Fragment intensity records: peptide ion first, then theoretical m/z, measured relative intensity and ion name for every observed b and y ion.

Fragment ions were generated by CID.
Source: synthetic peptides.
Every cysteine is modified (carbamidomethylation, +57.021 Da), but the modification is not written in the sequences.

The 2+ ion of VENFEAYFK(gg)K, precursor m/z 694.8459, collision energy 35
    229.1183|1400 [b2]
    343.1612|2000 [b3]
    389.2507|3101 [y2]
    490.2296|1801 [b4]
    523.7689|700 [y7 2+]
    536.3191|6602 [y3]
    580.7904|8101 [y8 2+]
    619.2722|2100 [b5]
    621.7931|200 [b9 2+]
    645.3117|2200 [y9 2+]
    699.3824|1200 [y4]
    770.4196|10000 [y5]
    853.3727|1100 [b7]
    899.4622|8198 [y6]
    1000.4411|800 [b8]
    1046.5305|3601 [y7]
    1160.5735|4800 [y8]
    1242.5790|1899 [b9]
    1289.6161|100 [y9]

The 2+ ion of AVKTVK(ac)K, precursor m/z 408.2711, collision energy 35
    147.1128|1000 [y1]
    171.1128|1000 [b2]
    299.2078|600 [b3]
    317.2183|1200 [y2]
    323.2183|10000 [y5 2+]
    335.2183|100 [b6 2+]
    372.7525|2500 [y6 2+]
    400.2554|1000 [b4]
    416.2867|1400 [y3]
    499.3239|1200 [b5]
    517.3344|7998 [y4]
    645.4294|5698 [y5]
    669.4294|1801 [b6]
    744.4978|100 [y6]

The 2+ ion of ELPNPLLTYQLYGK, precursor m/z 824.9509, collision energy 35
    367.1976|200 [y3]
    436.7292|200 [y7 2+]
    480.2816|200 [y4]
    598.3397|200 [y10 2+]
    608.3402|200 [y5]
    703.8876|10000 [y12 2+]
    760.4296|200 [y13 2+]
    771.4036|500 [y6]
    777.4505|200 [b7]
    872.4512|1600 [y7]
    985.5353|900 [y8]
    1195.6721|1600 [y10]
    1309.7151|100 [y11]
    1406.7678|400 [y12]
    1445.7675|100 [b12]

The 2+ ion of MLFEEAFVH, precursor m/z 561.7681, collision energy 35
    245.1318|2900 [b2]
    255.1452|200 [y2]
    392.2002|1300 [b3]
    402.2136|1500 [y3]
    439.7058|2600 [y7 2+]
    473.2507|1500 [y4]
    496.2478|1600 [y8 2+]
    521.2429|800 [b4]
    602.2933|2100 [y5]
    650.2854|500 [b5]
    721.3225|800 [b6]
    731.3359|2900 [y6]
    868.3909|200 [b7]
    878.4043|10000 [y7]
    967.4594|200 [b8]
    991.4883|800 [y8]

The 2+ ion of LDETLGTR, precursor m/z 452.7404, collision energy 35
    175.1190|400 [y1]
    229.1183|5000 [b2]
    276.1666|800 [y2]
    333.1881|9199 [y3]
    338.6848|300 [y6 2+]
    358.1609|1899 [b3]
    396.1983|100 [y7 2+]
    446.2722|4399 [y4]
    459.2086|600 [b4]
    547.3198|4199 [y5]
    572.2926|3701 [b5]
    629.3141|300 [b6]
    676.3624|10000 [y6]
    730.3618|100 [b7]
    791.3893|2000 [y7]

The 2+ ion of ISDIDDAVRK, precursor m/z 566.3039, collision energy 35
    201.1234|1031 [b2]
    303.2139|412 [y2]
    316.1503|2166 [b3]
    352.1903|619 [y6 2+]
    402.2823|721 [y3]
    408.7323|2166 [y7 2+]
    429.2344|515 [b4]
    466.2458|5464 [y8 2+]
    473.3195|3608 [y4]
    493.2511|619 [b9 2+]
    509.7618|10000 [y9 2+]
    544.2613|4021 [b5]
    588.3464|4331 [y5]
    659.2883|515 [b6]
    703.3734|5361 [y6]
    816.4574|1855 [y7]
    829.3938|206 [b8]
    931.4843|2166 [y8]
    985.4949|1134 [b9]
    1018.5164|515 [y9]

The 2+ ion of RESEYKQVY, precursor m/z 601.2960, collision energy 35
    182.0812|600 [y1]
    281.1496|800 [y2]
    286.1510|200 [b2]
    373.1830|200 [b3]
    397.1956|500 [b6 2+]
    409.2082|400 [y3]
    461.2249|2400 [b7 2+]
    502.2256|5898 [b4]
    510.7591|10000 [b8 2+]
    537.3031|400 [y4]
    665.2889|4600 [b5]
    700.3665|700 [y5]
    793.3839|7100 [b6]
    921.4424|1899 [b7]

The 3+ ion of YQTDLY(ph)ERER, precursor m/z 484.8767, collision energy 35
    292.1292|1400 [b2]
    393.1768|100 [b3]
    416.6711|100 [y5 2+]
    473.2131|4900 [y6 2+]
    530.7266|800 [y7 2+]
    581.2504|10000 [y8 2+]
    645.2797|400 [y9 2+]

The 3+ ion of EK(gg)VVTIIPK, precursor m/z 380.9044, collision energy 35
    147.1128|600 [y1]
    179.1284|400 [y3 2+]
    186.5975|100 [b2 2+]
    236.1317|3401 [b3 2+]
    244.1656|3601 [y2]
    286.1943|8599 [y5 2+]
    335.7285|5601 [y6 2+]
    357.2496|9199 [y3]
    372.1878|2600 [b2]
    385.2627|100 [y7 2+]
    392.7318|1600 [b6 2+]
    449.2738|1801 [b7 2+]
    470.3337|7998 [y4]
    471.2562|4600 [b3]
    497.8002|300 [b8 2+]
    506.3317|400 [y8 2+]
    570.3246|1801 [b4]
    571.3813|10000 [y5]
    670.4498|700 [y6]
    671.3723|1500 [b5]
    784.4564|600 [b6]